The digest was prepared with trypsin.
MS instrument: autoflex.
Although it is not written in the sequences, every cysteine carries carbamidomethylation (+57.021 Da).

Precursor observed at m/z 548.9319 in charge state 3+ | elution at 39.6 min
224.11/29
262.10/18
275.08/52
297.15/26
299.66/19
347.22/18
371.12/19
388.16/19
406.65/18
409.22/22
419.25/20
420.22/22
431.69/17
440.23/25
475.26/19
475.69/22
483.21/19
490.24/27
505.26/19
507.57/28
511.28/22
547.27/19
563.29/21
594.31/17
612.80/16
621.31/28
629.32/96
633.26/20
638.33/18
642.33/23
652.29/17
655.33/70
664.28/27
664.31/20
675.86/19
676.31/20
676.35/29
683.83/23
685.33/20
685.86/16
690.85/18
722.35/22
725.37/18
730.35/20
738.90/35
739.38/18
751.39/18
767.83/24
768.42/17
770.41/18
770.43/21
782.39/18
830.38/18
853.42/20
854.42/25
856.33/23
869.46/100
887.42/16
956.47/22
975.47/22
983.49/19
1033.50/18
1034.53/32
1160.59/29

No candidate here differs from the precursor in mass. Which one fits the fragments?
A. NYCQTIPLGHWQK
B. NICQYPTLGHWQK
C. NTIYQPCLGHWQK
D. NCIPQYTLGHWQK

Answer: D

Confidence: secure
What each peak is: y7 at 869.46, y10²⁺ at 629.32, y5 at 655.33, b2 at 275.08, y9 at 1160.59, y4²⁺ at 299.66, b3 at 388.16, y6-NH3 at 751.39, y6 at 768.42, y11²⁺ at 685.86